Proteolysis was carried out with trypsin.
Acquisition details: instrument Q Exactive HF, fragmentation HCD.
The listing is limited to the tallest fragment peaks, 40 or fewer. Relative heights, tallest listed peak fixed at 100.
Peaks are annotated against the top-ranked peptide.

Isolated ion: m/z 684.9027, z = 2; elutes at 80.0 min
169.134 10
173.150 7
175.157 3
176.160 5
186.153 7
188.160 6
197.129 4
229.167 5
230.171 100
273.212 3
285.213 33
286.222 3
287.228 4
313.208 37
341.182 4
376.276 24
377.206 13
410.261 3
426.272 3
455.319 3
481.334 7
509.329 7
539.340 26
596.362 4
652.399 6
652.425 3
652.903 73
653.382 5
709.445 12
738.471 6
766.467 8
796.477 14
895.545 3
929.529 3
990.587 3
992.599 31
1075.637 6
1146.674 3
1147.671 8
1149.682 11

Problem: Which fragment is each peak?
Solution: 230.171 (tag ion), 341.182 (int PVSG), 376.276 (y(1)), 377.206 (b(1)), 410.261 (b(2)-CH4SO), 509.329 (b(3)-CH4SO), 539.340 (y(2)), 596.362 (b(4)-CH4SO), 652.425 (y(3)), 652.903 (parent-CH4SO++), 653.382 (b(5)-CH4SO), 709.445 (y(4)), 766.467 (b(6)-CH4SO), 796.477 (y(5)), 895.545 (y(6)), 929.529 (b(7)-CH4SO), 992.599 (y(7))

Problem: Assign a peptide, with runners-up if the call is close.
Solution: (+229.16)-M(+15.99)PVSGIYK(+229.16) (0.99)

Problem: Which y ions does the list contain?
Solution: y1, y2, y3, y4, y5, y6 and y7.

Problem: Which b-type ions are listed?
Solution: b1.

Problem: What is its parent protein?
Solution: Tr-type G domain-containing protein (EHUX00137_LOCUS28554, A0A6V2T6A1), residues 364 to 371 (not unique: other genes encoding it, 2).